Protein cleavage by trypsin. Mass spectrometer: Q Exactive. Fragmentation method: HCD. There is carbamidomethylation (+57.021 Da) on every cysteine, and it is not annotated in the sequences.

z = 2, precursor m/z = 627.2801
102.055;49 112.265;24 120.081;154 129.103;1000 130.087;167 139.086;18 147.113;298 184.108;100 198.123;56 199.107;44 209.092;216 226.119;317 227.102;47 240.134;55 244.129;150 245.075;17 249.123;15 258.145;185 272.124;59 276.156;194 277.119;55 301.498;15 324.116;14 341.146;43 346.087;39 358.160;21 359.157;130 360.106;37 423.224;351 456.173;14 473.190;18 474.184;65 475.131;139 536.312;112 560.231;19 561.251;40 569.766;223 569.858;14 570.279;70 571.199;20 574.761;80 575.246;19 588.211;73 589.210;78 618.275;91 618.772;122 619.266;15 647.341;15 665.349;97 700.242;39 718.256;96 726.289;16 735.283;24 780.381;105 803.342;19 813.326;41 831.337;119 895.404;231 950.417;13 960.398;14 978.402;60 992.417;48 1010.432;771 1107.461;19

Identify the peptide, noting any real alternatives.
DKDDDEIFEK - 0.99

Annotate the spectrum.
102.055 = immonium E; 120.081 = immonium F; 129.103 = y1-H2O; 130.087 = y1-NH3; 147.113 = y1; 226.119 = b2-H2O; 227.102 = b2-NH3; 244.129 = b2; 245.075 = int DE; 249.123 = int FE-CO; 258.145 = y2-H2O; 276.156 = y2; 277.119 = int FE; 341.146 = b3-H2O; 346.087 = int DDD; 358.160 = int DEI; 359.157 = b3; 360.106 = int DDE; 423.224 = y3; 456.173 = b4-H2O; 473.190 = int DDEI; 474.184 = b4; 475.131 = int DDDE; 536.312 = y4; 561.251 = y9-NH3++; 569.766 = y9++; 571.199 = b5-H2O; 589.210 = b5; 618.275 = parent-H2O++; 618.772 = parent-NH3++; 647.341 = y5-H2O; 665.349 = y5; 700.242 = b6-H2O; 718.256 = b6; 780.381 = y6; 803.342 = a7; 813.326 = b7-H2O; 831.337 = b7; 895.404 = y7; 950.417 = a8; 960.398 = b8-H2O; 978.402 = b8; 992.417 = y8-H2O; 1010.432 = y8

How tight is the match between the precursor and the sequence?
Using the theoretical m/z of 627.2802, one obtains an error of -0.2 ppm.